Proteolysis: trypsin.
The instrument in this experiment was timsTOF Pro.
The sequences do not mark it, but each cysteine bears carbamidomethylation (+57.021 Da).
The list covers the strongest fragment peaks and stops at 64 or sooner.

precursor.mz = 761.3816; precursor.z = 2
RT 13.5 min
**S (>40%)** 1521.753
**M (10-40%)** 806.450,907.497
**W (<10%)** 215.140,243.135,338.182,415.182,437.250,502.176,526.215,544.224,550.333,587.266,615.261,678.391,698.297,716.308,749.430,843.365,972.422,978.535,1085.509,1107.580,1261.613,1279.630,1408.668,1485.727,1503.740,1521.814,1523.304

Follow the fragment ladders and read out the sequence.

The 2+ precursor at m/z 761.3816 corresponds to a neutral mass of 1520.749 Da.

Reading from the C-terminal end, the y series starts at water plus a proton (19.018):
y2 338.182: +319.164 = a gap that could be R + Y
y3 437.250: +99.068 = V
y4 550.333: +113.083 = L/I
y5 678.391: +128.058 = Q
y6 749.430: +71.039 = A
y7 806.450: +57.020 = G
y8 907.497: +101.047 = T
y9 978.535: +71.038 = A
y10 1107.580: +129.045 = E
y12 1279.630: +172.050 = a gap that could be D + G
y13 1408.668: +129.038 = E
MH+ minus the last y ion: 113.09 = L/I

Beginning at a proton (1.007), read the b ions from the N-terminus:
b2 243.135: +242.128 = a gap that could be E + L/I, or K + N
b4 415.182: +172.047 = a gap that could be D + G
b5 544.224: +129.042 = E
b6 615.261: +71.037 = A
b7 716.308: +101.047 = T
b 972.422: +256.114 = maybe Q + Q
b 1085.509: +113.087 = L/I
Remainder from the last b ion to MH+ minus water: 418.24 = a stretch of undetermined residues

Putting the steps together: LE[172.047 Da]EATGAQLV[319.164 Da]. This is not a full sequence. I and L are not distinguished.

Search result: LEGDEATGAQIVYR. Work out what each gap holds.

GD accounts for the 172.047 gap (calc. 172.048).
YR accounts for the 319.164 gap (calc. 319.164).
Whole peptide: calculated 1520.747 Da, measured 1520.749.

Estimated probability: 99%
Fragment matches: y2 +YR = 338.182; y3 +V = 437.250; y4 +I = 550.333; y5 +Q = 678.391; y6 +A = 749.430; y7 +G = 806.450; y8 +T = 907.497; y9 +A = 978.535; y10 +E = 1107.580; y12 +GD = 1279.630; y13 +E = 1408.668; b2 +LE = 243.135; b4 +GD = 415.182; b5 +E = 544.224; b6 +A = 615.261; b7 +T = 716.308; b10 +GAQ = 972.422; b11 +I = 1085.509; y12-H2O = 1261.613; b5-H2O = 526.215; b7-H2O = 698.297; a2 = 215.140; a6 = 587.266; precursor = 1521.753